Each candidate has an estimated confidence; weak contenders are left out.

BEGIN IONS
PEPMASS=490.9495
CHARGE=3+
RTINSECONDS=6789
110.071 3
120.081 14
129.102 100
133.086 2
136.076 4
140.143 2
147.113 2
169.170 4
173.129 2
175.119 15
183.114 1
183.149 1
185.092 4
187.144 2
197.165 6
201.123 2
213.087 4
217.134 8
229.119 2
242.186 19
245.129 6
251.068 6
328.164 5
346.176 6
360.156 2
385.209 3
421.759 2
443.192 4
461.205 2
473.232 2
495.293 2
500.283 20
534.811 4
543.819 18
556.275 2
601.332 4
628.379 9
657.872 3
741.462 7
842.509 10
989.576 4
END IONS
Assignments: 175.119 = y1; 500.283 = y4; 628.379 = y5; 741.462 = y6; 842.509 = y7; 421.759 = y7^2; 989.576 = y8; 495.293 = y8^2; 543.819 = y9^2; 601.332 = y10^2; 657.872 = y11^2; 385.209 = b3; 534.811 = b9^2; 129.102 = a1; 242.186 = a2; 185.092 = int. DP-CO; 201.123 = int. LD-CO; 213.087 = int. DP; 217.134 = int. PF-CO; 229.119 = int. LD; 245.129 = int. PF; 328.164 = int. PFT-H2O; 346.176 = int. PFT; 360.156 = int. DPF; 461.205 = int. DPFT; 120.081 = F immonium
Ranking:
#1 [+57.0215]-VLDPFTIKPLDR - probable
Modifications: carbamidomethylation on the N-terminus; Mass error: +1.7 ppm; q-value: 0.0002; Species: Homo sapiens; Residues whose order the peaks leave open: L10-D11

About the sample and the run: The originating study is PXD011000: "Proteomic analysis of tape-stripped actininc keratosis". Sample from Homo sapiens. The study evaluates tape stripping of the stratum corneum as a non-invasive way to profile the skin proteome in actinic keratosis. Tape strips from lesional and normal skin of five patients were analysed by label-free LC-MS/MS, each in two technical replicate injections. Sample details: material: skin stratum corneum (tape strip); clinical group: actinic keratosis lesion. The enzyme used for digestion was trypsin. These are HCD spectra acquired on Q Exactive.